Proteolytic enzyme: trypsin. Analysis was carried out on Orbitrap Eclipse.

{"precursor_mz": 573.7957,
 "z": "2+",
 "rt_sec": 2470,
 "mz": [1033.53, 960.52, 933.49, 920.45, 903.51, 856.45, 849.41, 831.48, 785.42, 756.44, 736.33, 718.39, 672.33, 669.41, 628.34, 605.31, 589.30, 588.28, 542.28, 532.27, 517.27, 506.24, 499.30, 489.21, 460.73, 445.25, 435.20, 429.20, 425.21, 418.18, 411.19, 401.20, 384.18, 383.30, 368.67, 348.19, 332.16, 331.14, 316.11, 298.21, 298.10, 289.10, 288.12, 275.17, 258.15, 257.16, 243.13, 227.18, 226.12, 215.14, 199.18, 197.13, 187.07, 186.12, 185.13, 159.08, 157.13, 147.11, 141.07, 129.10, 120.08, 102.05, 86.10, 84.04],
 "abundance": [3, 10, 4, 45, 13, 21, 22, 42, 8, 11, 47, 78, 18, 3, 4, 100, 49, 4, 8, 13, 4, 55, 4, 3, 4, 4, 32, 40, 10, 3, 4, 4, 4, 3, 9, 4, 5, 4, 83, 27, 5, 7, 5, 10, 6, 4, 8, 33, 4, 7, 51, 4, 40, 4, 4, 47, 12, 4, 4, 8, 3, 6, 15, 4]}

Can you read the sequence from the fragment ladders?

The precursor ion (m/z 573.7957, charge 2+) has a neutral mass of 1145.577 Da.

The y ladder begins at 19.018 (water plus a proton) and is read from the C-terminus:
y1 147.11: +128.09 = K
y2 275.17: +128.06 = Q
y3 435.20: +160.03 = C(+57.02)
y4 506.24: +71.04 = A
y5 605.31: +99.07 = V
y6 718.39: +113.08 = L/I
y7 831.48: +113.09 = L/I
y8 960.52: +129.04 = E
From the end of the y ladder to the whole peptide (MH+): 186.06 = a mass that would fit W, or A + D, or E + G

The b series goes from the N-terminus, and its starting value is a proton (1.007):
b 187.07: +186.06 = a mass that would fit W, or A + D, or E + G
b 316.11: +129.04 = E
b 429.20: +113.09 = L/I
b 542.28: +113.08 = L/I

So far the sequence reads <186.06>ELLVAC[Carbamidomethyl]QK, with masses in place of the unread parts. Leu and Ile weigh the same, so both are written L.

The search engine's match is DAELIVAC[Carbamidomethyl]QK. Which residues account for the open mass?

186.06: DA, 186.064 by calculation
The whole peptide comes to 1145.575 Da, against 1145.577 measured.

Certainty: 99%
Peaks accounted for: y5 at 605.31, b3 at 316.11, y6 at 718.39, y4 at 506.24, a2 at 159.08, y7 at 831.48, b4 at 429.20, b2 at 187.07, y3 at 435.20, imm(L/I) at 86.10, y8 at 960.52, y2 at 275.17, y1-H2O at 129.10, internal-EL at 243.13, b5 at 542.28, internal-C[Carbamidomethyl]Q at 289.10, internal-EL-CO at 215.14, y2-NH3 at 258.15, imm(E) at 102.05, b3-H2O at 298.10, a3 at 288.12, y2-H2O at 257.16, internal-VAC[Carbamidomethyl] at 331.14, b4-H2O at 411.19, a4 at 401.20, y1 at 147.11, imm(E-H2O) at 84.04, y5-NH3 at 588.28, y3-NH3 at 418.18, y4-NH3 at 489.21
Probable co-eluting peptide: LLAIM[Oxidation]GPSGSGK (2+), giving b2 at 227.18, b3 at 298.21, y6 at 532.27, y7 at 589.30, y8 at 736.33, y9 at 849.41, y10 at 920.45, y11 at 1033.53